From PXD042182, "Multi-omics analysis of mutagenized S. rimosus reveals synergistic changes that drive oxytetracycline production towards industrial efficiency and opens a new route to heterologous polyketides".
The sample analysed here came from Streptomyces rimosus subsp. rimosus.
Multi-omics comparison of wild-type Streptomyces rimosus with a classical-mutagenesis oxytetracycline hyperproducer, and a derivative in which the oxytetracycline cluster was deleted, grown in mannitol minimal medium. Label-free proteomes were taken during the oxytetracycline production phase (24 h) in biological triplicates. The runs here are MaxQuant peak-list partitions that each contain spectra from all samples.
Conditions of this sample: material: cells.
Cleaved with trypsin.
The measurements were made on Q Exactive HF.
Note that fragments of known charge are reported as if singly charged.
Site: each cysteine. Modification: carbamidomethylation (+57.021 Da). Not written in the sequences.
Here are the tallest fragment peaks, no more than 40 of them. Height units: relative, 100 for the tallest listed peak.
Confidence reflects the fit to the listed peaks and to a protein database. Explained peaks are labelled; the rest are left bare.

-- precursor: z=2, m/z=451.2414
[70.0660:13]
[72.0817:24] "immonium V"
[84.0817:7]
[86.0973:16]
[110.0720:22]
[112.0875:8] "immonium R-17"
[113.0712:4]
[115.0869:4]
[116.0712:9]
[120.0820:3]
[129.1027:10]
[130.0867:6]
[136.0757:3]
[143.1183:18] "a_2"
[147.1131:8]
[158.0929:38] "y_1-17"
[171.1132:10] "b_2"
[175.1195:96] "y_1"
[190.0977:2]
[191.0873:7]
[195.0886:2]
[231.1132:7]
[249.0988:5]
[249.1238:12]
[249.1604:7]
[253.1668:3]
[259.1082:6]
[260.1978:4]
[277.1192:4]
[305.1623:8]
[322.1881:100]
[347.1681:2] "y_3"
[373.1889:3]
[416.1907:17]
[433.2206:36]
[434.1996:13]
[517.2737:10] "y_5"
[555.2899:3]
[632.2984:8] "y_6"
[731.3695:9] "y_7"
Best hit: AVVDAVGDR
Certainty: firm
Other contenders: none close
PTMs: none | Molecular formula: C37H64N12O14 | Mass error: +1.9 ppm | Intensity explained: 40% | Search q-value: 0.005 | Protein: 4-hydroxy-tetrahydrodipicolinate synthase (dapA2, A0ABY3YXS4) | Taxon: Streptomyces rimosus | Precursor neutral mass: 900.468 Da | Order not shown by the fragments: A1-V2, A5-V6, G7-D8